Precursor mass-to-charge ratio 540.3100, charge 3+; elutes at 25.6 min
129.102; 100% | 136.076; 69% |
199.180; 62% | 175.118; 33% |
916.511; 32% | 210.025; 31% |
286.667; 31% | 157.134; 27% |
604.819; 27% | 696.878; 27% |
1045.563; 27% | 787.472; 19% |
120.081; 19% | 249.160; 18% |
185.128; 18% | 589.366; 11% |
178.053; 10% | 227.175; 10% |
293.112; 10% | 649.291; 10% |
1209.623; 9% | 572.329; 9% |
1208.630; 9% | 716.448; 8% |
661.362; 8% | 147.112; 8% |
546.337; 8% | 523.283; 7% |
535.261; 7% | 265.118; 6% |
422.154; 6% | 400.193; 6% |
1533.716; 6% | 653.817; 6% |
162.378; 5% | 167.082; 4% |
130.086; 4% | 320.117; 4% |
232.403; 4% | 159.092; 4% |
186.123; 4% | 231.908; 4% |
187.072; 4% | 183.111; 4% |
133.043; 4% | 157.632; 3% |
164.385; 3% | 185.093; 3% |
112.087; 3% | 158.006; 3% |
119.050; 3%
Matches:
1) IIALYEEAGIKKDR	0.99
Modified residues: none | Elemental formula: C73H123N19O22 | Calculated monoisotopic mass: 1617.9090 Da | Explained intensity: 56% | Bonds covered: 9 of 13 | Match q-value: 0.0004 | Neutral mass: 1617.908 Da | Stretches of unproven order: G9-I10, K11-D13
Assignments: 112.087 (imm(R-NH3)), 136.076 (imm(Y)), 157.134 (internal IA-CO), 175.118 (y1), 185.128 (internal IA), 199.180 (a2), 227.175 (b2), 265.118 (internal YE-CO), 293.112 (internal YE), 422.154 (internal YEE), 523.283 (y9 2+), 546.337 (y4), 604.819 (y10 2+), 661.362 (y11 2+), 696.878 (y12 2+), 716.448 (y6), 787.472 (y7), 916.511 (y8), 1045.563 (y9), 1208.630 (y10), 1209.623 (y10 iso1)

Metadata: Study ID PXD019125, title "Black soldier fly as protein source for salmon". Taxon: Salmo salar. The sample: material: skin mucus; time: 7 weeks of feeding. Enzyme used for proteolysis: trypsin. The fragmentation method was HCD, and the measurements were made on Q Exactive.